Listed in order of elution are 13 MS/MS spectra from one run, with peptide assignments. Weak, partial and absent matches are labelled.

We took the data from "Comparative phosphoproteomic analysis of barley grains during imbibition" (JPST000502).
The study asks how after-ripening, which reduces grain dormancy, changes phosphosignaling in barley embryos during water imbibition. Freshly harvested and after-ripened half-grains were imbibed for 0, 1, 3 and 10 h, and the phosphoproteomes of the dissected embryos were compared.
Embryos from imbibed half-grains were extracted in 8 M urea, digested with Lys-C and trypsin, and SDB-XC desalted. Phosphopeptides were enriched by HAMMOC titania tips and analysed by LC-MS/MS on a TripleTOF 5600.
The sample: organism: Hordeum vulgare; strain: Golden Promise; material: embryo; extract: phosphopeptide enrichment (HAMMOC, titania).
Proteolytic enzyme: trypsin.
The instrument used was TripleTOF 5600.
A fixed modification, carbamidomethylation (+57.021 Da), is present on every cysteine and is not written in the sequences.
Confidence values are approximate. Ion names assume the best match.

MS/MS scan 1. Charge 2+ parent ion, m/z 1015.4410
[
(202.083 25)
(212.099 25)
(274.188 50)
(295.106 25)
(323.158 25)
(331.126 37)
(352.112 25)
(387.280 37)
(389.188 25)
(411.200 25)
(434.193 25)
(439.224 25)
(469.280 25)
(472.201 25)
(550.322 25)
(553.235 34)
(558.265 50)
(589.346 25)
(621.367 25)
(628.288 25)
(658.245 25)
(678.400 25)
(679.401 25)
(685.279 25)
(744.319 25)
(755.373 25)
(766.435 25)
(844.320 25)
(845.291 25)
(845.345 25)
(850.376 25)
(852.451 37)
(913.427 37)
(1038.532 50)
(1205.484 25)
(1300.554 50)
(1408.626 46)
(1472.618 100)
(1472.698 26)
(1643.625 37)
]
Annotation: {"y(2) +VR": 274.188, "y(5) +AYI": 621.367, "y(6) +G": 678.400, "y(8) +SS": 852.451, "y(10) +GE": 1038.532, "y(14)": 1472.618, "y(16)^2 +NL": 850.376, "b(2) +NS": 202.083, "b(3) +E": 331.126, "b(16)": 1643.625}
Leading candidate: NSENLGDDM[+15.9949]GESSGAYIVR
Chance of being right: 0.99
Molecular formula: C81H128N24O35S
Precursor error: -1.0 ppm

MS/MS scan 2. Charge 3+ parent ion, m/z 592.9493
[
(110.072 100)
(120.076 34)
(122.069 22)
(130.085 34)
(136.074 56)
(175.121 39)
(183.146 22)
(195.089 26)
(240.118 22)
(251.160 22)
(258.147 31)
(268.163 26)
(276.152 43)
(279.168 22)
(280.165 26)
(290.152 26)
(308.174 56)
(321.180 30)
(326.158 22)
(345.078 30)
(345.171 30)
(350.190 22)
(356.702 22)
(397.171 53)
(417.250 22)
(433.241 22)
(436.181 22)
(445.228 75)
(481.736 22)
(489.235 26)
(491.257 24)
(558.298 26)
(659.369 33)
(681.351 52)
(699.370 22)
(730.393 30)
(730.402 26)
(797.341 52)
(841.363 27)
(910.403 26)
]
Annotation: {"y(2) +EK": 276.152, "y(7)": 797.341, "b(2) +HG": 195.089, "b(3) +I": 308.174, "b(4) +H": 445.228, "b(6) +IT": 659.369, "b(7) +A": 730.402, "y(1)-NH3": 130.085, "y(2)-H2O": 258.147, "y(3)-H3PO4": 345.171, "y(5)-H3PO4": 489.235, "y(7)-H3PO4": 699.370, "y(7)-H3PO4^2": 350.190, "b(6)-H2O^2": 321.180, "b(7)-H2O^2": 356.702, "b(9)-H2O^2": 481.736, "immonium H": 110.072, "immonium Y": 136.074}
Leading candidate: HGIHITAYSPLGSS[+79.9663]EK
Chance of being right: 0.70
Competing matches: HGIHITAYSPLGS[+79.9663]SEK (prob. 0.30)

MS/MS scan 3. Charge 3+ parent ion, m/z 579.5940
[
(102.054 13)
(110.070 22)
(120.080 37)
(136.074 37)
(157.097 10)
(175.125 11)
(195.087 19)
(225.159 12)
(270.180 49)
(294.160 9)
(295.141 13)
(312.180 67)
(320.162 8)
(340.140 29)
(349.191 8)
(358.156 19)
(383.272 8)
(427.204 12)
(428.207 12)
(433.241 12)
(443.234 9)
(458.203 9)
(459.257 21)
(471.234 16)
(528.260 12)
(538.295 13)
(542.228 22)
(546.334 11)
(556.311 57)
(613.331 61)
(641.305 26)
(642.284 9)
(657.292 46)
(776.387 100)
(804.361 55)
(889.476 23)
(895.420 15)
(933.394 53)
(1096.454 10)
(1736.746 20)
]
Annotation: {"y(2) +HR": 312.180, "y(3) +D": 427.204, "y(4) +D": 542.228, "y(5) +V": 641.305, "b(2) +HG": 195.087, "b(3) +Y": 358.156, "b(4) +I": 471.234, "b(5) +G": 528.260, "b(6) +E": 657.292, "b(7) +F": 804.361, "b(8) +E": 933.394, "b(9) +Y": 1096.454, "b(3)-H2O": 340.140, "b(8)-H2O^2": 458.203, "immonium E": 102.054, "immonium H": 110.070, "immonium F": 120.080, "immonium Y": 136.074}
Leading candidate: HGYIGEFEYVDDHR
Chance of being right: 0.99
Molecular formula: C78H105N21O25
Precursor error: +0.6 ppm

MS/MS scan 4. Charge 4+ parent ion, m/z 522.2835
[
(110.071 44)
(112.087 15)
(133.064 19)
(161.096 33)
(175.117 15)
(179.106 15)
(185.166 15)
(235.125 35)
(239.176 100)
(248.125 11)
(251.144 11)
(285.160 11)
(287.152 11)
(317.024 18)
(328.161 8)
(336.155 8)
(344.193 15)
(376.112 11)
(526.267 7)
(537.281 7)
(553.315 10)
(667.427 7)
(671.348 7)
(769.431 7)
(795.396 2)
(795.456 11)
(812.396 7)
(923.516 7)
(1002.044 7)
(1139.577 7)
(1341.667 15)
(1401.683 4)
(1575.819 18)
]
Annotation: {"y(1) +R": 175.117, "y(4) +QHL": 553.315, "y(6) +EL": 795.456, "y(7) +Q": 923.516, "y(9) +TD": 1139.577, "y(11) +TT": 1341.667, "y(11)^2": 671.348, "y(13) +PH": 1575.819, "b(3) +NGL": 285.160, "immonium H": 110.071, "immonium R-NH3": 112.087}
Leading candidate: NGLLLPHTTTDQELQHLR
Chance of being right: 0.90
Molecular formula: C90H148N28O29
Precursor error: +3.9 ppm

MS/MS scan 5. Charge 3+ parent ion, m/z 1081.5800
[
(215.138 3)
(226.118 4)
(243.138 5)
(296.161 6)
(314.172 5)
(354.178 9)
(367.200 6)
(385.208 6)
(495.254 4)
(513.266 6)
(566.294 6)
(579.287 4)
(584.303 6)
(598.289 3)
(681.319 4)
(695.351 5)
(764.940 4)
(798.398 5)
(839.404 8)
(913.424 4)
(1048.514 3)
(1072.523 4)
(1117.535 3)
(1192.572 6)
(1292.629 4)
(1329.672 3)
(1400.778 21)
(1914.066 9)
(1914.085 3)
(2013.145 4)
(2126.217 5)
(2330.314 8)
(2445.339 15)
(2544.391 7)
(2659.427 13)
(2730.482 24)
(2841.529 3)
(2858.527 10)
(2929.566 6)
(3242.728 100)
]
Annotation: {"y(13)": 1400.778, "y(14)^2 +K": 764.940, "y(19)": 1914.066, "y(20) +V": 2013.145, "y(21) +L": 2126.217, "y(23) +GF": 2330.314, "y(24) +D": 2445.339, "y(25) +V": 2544.391, "y(26) +D": 2659.427, "y(27) +A": 2730.482, "y(28) +Q": 2858.527, "y(29) +A": 2929.566, "b(3) +ELA": 314.172, "b(4) +A": 385.208, "b(5) +Q": 513.266, "b(6) +A": 584.303, "b(8) +DV": 798.398, "b(9) +D": 913.424, "b(13)": 1329.672, "b(3)-H2O": 296.161, "b(4)-H2O": 367.200, "b(5)-H2O": 495.254, "b(6)-H2O": 566.294, "b(7)-H2O": 681.319, "a(2)": 215.138, "precursor": 3242.728}
Leading candidate: ELAAQADVDGFLVGGASLKPEFIDIINAAAVK
Chance of being right: 0.90
Molecular formula: C147H236N36O46
Precursor error: -1.6 ppm

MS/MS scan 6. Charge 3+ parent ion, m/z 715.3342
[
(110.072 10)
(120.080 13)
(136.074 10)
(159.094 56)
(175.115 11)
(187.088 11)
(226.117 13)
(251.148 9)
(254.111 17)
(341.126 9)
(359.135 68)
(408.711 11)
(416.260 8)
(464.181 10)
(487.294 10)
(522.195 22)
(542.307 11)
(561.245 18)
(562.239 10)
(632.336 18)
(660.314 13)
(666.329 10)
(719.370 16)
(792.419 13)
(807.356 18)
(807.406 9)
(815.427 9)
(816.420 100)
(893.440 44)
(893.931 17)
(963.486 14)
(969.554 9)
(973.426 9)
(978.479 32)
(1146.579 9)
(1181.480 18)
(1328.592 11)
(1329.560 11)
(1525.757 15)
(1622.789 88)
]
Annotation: {"y(6)": 632.336, "y(7) +S": 719.370, "y(8) +P": 816.420, "y(8)^2": 408.711, "y(9) +F": 963.486, "y(15)": 1525.757, "y(16) +P": 1622.789, "y(17)^2 +Y": 893.440, "b(3) +DGW": 359.135, "b(4) +Y": 522.195, "b(11)": 1181.480, "b(12) +F": 1328.592, "b(3)-H2O": 341.126, "internal-PPGHGD": 561.245, "immonium H": 110.072, "immonium F": 120.080, "immonium Y": 136.074, "immonium W": 159.094}
Leading candidate: DGWYPPGHGDVFPSLNNSGK
Chance of being right: 0.90
Molecular formula: C97H134N26O30
Precursor error: +2.3 ppm

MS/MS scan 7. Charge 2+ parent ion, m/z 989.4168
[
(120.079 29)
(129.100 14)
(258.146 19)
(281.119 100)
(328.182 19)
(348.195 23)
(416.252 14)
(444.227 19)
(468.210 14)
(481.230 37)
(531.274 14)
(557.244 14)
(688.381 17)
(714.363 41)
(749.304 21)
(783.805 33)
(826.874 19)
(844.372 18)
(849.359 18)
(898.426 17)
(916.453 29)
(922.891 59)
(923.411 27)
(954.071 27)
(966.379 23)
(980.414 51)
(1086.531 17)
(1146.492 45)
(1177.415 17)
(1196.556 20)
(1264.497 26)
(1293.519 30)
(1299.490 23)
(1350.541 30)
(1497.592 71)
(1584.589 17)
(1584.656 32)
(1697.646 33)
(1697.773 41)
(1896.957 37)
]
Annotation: {"y(4)": 481.230, "y(10)": 1177.415, "b(3) +VVE": 328.182, "b(6) +KEE": 714.363, "b(10)": 1146.492, "b(11) +M[+15.9949]": 1293.519, "b(12) +G": 1350.541, "b(13) +F": 1497.592, "b(13)^2": 749.304, "b(14) +S": 1584.656, "b(15)^2 +L": 849.359, "b(16)^2 +F": 922.891, "b(8)-H2O": 898.426, "b(14)-H2O^2": 783.805, "precursor-H2O^2": 980.414, "internal-EK": 258.146, "immonium F": 120.079}
Leading candidate: VVEKEESDDDM[+15.9949]GFSLFD
Chance of being right: 0.99
Molecular formula: C84H124N18O35S
Precursor error: -0.3 ppm

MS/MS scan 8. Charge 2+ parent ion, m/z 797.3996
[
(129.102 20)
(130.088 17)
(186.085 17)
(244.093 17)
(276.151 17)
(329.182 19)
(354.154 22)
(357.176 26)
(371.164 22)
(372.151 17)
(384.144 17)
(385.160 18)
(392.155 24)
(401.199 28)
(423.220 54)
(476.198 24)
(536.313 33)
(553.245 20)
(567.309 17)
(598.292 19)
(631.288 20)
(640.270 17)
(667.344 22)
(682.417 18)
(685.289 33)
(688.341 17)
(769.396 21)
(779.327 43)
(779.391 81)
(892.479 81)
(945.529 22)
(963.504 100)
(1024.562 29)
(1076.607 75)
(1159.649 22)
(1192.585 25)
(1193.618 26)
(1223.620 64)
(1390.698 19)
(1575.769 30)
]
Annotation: {"y(2) +EK": 276.151, "y(3) +F": 423.220, "y(4) +I": 536.313, "y(6) +NE": 779.391, "y(7) +I": 892.479, "y(8) +A": 963.504, "y(9) +L": 1076.607, "y(10) +M[+15.9949]": 1223.620, "b(2) +AN": 186.085, "b(4) +GQ": 371.164, "b(6) +M[+15.9949]L": 631.288, "y(1)-H2O": 129.102, "y(1)-NH3": 130.088, "y(11)-H2O^2": 667.344, "y(12)-H2O": 1390.698, "b(7)-NH3": 685.289, "internal-INE": 357.176}
Leading candidate: ANGQM[+15.9949]LAINEIFEK
Chance of being right: 0.99
Molecular formula: C69H112N18O23S
Precursor error: -1.4 ppm

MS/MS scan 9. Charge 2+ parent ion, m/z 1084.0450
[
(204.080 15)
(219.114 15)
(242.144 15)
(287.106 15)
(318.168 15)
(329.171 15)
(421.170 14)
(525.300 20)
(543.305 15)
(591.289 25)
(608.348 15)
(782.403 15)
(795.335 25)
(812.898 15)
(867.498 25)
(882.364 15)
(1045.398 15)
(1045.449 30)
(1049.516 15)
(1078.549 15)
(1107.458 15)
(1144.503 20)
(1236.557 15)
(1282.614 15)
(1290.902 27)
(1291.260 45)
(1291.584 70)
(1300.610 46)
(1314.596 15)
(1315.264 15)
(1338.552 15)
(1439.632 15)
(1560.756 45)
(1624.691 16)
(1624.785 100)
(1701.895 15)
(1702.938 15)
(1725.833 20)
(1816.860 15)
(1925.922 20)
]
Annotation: {"y(5)": 591.289, "y(7) +GM[+15.9949]": 795.335, "y(8) +S": 882.364, "y(9) +Y": 1045.449, "y(10) +V": 1144.503, "y(12) +GV": 1300.610, "y(15) +PNI": 1624.785, "y(15)^2": 812.898, "y(16) +T": 1725.833, "y(18) +SL": 1925.922, "b(5)": 543.305, "b(8) +PNI": 867.498, "y(12)-H2O": 1282.614, "b(5)-H2O": 525.300}
Leading candidate: IQSLTPNIGVVYSGM[+15.9949]GPDFR
Chance of being right: 0.90
Molecular formula: C96H151N25O30S
Precursor error: -1.1 ppm

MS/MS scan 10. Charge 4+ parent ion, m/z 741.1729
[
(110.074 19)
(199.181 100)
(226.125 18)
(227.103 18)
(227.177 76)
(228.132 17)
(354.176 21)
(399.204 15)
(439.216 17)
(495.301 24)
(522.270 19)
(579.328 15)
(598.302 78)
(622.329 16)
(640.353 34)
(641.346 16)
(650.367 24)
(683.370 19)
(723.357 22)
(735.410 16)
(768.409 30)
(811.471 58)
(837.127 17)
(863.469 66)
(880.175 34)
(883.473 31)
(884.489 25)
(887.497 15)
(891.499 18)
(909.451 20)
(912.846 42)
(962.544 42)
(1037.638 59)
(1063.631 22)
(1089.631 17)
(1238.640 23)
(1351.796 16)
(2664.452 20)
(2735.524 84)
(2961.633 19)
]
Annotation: {"y(7)": 909.451, "y(15)^2": 887.497, "y(25)": 2664.452, "y(26) +A": 2735.524, "b(2) +LL": 227.177, "b(12)": 1089.631, "y(7)-H3PO4": 811.471, "y(9)-H3PO4": 1037.638, "y(12)-H3PO4": 1351.796, "a(2)": 199.181, "immonium H": 110.074}
Leading candidate: LLAGVTIAHGGVVPNINTVLLPKRT[+79.9663]AEK
Chance of being right: 0.90
Molecular formula: C130H226N37O39P
Precursor error: +1.6 ppm

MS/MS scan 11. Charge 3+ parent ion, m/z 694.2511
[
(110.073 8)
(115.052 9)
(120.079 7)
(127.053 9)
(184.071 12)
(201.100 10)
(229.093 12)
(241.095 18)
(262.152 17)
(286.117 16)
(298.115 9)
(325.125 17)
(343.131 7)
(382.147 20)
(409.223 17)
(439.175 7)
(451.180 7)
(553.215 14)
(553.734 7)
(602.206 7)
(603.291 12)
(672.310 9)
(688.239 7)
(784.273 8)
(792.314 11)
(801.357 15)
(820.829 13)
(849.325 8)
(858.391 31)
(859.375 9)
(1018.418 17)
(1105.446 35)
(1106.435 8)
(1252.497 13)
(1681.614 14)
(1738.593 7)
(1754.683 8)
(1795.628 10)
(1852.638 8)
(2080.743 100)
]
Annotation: {"y(2) +SR": 262.152, "y(3) +F": 409.223, "y(5) +GH": 603.291, "y(10)^2": 602.206, "y(13)^2 +GCF": 784.273, "y(15) +GG": 1681.614, "y(16) +G": 1738.593, "y(17) +G": 1795.628, "y(18) +G": 1852.638, "b(2) +GG": 115.052, "b(4) +GG": 229.093, "b(5) +G": 286.117, "b(6) +G": 343.131, "y(6)-H3PO4": 672.310, "y(7)-H3PO4": 801.357, "y(8)-H3PO4": 858.391, "y(9)-H3PO4": 1018.418, "y(10)-H3PO4": 1105.446, "y(11)-H3PO4": 1252.497, "y(15)-H3PO4^2": 792.314, "y(16)-H3PO4^2": 820.829, "y(17)-H3PO4^2": 849.325, "y(18)-H3PO4": 1754.683, "b(6)-H2O": 325.125, "b(7)-H2O": 382.147, "b(8)-H2O": 439.175, "b(10)-H2O": 553.215, "a(4)": 201.100, "precursor-H2O^3": 688.239, "precursor": 2080.743, "immonium H": 110.073, "immonium F": 120.079}
Leading candidate: GGGGGGGGGGCFSCGES[+79.9663]GHFSR
Chance of being right: 0.99
Molecular formula: C78H114N29O33PS2
Precursor error: +0.1 ppm

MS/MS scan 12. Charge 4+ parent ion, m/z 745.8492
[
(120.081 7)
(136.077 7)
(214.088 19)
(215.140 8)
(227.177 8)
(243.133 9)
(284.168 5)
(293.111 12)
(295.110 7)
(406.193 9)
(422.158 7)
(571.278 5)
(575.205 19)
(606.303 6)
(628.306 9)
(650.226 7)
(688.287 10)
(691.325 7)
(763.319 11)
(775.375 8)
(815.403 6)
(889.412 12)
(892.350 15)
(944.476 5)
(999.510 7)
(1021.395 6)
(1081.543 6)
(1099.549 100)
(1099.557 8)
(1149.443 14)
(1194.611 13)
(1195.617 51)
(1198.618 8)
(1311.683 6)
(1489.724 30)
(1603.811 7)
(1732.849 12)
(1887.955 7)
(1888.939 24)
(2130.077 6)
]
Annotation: no assignments
Leading candidate: no confident match

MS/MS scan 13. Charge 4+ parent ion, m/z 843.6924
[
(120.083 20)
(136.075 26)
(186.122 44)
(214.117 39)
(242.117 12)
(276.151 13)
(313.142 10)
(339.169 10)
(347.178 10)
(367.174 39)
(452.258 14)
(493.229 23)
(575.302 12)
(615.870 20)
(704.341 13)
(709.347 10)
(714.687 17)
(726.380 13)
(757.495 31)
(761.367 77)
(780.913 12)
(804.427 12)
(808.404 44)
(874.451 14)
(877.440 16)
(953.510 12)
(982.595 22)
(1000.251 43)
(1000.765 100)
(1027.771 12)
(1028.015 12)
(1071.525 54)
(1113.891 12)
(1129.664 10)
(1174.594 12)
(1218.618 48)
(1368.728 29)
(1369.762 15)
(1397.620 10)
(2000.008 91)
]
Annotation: {"y(5)": 575.302, "y(11)": 1218.618, "y(19)^2": 1071.525, "y(19)^3": 714.687, "b(7)": 757.495, "b(10) +PGA": 982.595, "b(11) +F": 1129.664, "b(12)^2 +T": 615.870, "b(19)^2": 1028.015, "immonium F": 120.083}
Leading candidate: KVILFGVPGAFTPTCSNQHVPGFITQAEDLK
Chance of being right: 0.60